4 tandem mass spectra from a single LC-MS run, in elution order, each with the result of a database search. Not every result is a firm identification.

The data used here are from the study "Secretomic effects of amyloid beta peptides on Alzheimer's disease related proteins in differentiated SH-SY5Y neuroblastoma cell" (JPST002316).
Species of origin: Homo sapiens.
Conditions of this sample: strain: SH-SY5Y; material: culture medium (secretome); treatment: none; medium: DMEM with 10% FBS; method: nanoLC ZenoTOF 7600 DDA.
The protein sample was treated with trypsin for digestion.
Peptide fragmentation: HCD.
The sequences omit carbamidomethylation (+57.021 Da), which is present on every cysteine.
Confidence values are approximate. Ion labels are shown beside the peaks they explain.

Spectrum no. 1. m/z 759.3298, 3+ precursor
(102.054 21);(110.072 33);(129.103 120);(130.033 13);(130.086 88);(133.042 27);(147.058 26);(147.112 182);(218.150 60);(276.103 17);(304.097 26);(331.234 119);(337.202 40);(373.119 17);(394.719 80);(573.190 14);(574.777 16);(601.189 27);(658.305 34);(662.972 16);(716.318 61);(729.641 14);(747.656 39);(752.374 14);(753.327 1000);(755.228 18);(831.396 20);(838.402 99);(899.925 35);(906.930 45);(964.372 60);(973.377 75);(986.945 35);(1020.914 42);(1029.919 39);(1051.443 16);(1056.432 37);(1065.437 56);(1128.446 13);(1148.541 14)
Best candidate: no peptide assigned

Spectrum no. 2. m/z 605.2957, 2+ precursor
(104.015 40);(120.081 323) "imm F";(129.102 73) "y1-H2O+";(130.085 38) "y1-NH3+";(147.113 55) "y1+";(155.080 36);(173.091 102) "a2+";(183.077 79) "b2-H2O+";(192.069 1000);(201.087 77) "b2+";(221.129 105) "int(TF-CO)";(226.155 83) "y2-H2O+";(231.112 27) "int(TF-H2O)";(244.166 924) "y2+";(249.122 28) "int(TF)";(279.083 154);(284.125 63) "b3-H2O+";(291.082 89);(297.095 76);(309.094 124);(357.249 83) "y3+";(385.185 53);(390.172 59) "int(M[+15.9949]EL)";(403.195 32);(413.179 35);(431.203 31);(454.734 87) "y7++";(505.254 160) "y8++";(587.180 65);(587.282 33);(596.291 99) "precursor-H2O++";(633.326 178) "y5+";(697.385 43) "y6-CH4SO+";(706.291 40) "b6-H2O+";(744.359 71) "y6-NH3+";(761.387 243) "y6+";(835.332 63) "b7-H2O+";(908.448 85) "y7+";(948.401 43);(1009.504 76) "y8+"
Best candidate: EATFQM[+15.9949]ELPK 99%
Calculated mass: 1208.5747 Da

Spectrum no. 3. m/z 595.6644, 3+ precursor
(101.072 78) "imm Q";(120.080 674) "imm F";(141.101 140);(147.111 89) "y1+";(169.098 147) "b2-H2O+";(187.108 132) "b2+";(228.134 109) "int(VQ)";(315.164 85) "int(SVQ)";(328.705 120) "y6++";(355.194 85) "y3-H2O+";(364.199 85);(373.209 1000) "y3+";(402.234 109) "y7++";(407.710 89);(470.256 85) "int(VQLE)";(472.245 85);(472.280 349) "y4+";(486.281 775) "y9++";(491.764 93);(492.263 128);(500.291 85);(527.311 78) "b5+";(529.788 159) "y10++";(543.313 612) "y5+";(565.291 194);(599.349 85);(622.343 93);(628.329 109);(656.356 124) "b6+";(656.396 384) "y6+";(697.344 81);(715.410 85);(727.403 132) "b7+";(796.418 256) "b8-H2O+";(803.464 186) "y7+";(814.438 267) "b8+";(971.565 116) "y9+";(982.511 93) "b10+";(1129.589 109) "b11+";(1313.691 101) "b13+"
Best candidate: VSVQLEASPAFLAVPEK 99%
Calculated mass: 1783.9720 Da

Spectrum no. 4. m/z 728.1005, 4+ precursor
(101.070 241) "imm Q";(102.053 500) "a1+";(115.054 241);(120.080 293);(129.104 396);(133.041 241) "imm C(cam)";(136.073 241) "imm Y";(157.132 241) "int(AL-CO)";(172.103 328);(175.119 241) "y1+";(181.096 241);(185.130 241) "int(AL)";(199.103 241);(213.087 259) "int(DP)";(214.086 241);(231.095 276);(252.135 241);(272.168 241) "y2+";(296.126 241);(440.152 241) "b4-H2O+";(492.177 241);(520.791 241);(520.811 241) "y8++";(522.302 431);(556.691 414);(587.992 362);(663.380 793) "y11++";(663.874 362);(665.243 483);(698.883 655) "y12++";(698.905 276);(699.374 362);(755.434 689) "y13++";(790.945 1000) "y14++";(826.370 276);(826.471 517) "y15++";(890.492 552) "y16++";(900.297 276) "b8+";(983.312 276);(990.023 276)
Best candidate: EPACDDPDTEQAALAAVDYINKHLPR 90%
Calculated mass: 2908.3661 Da